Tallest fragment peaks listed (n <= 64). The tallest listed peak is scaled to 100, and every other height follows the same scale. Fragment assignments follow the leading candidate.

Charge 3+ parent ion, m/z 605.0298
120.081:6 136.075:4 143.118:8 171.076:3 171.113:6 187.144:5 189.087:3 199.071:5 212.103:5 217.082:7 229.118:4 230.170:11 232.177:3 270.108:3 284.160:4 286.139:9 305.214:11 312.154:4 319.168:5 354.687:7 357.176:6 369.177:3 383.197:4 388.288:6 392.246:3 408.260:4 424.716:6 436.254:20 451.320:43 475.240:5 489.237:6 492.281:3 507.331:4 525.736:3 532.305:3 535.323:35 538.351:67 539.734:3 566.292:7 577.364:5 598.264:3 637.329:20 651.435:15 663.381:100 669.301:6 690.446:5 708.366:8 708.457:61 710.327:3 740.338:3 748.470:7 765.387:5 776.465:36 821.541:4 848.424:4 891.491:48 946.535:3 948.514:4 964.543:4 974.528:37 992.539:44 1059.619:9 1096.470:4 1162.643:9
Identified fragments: {"143.118": "int VA-CO", "171.113": "int VA", "189.087": "int DT-CO", "199.071": "int DT-H2O", "217.082": "int DT", "229.118": "int LD", "286.139": "int GLD", "305.214": "intact tag", "357.176": "int AGLD", "408.260": "a1", "436.254": "b1", "451.320": "y1", "507.331": "a2", "535.323": "b2", "538.351": "y2", "651.435": "y3", "663.381": "b4", "690.446": "y4-H2O", "708.457": "y4", "748.470": "a5", "776.465": "b5", "821.541": "y5", "891.491": "b6", "964.543": "a7", "974.528": "b7-H2O", "992.539": "b7", "1162.643": "b9"}
Ranked matches:
1) [TMTpro]-MVAGLDTIGLSK[TMTpro] - firm, 99%
Modified residues: a TMTpro tag on the N-terminus and a TMTpro tag on K12
Chemical formula: C68[13C]14H143N15[15N]4O23S
Theoretical neutral mass: 1812.0676 Da
Mass error: -0.0 ppm
Cleavages seen: 10 of 11
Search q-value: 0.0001
Source protein: Leucine-rich PPR motif-containing protein, mitochondrial (Lrpprc, Q6PB66)
Stretches of unproven order: A3-G4

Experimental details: Sample origin: Mus musculus. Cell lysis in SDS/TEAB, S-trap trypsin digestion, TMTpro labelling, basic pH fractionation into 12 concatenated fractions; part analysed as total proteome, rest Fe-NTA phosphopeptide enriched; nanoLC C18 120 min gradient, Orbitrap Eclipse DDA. Sample details: material: chondrocytes; extract: total protein (unenriched); fraction: 04. Enzyme: trypsin.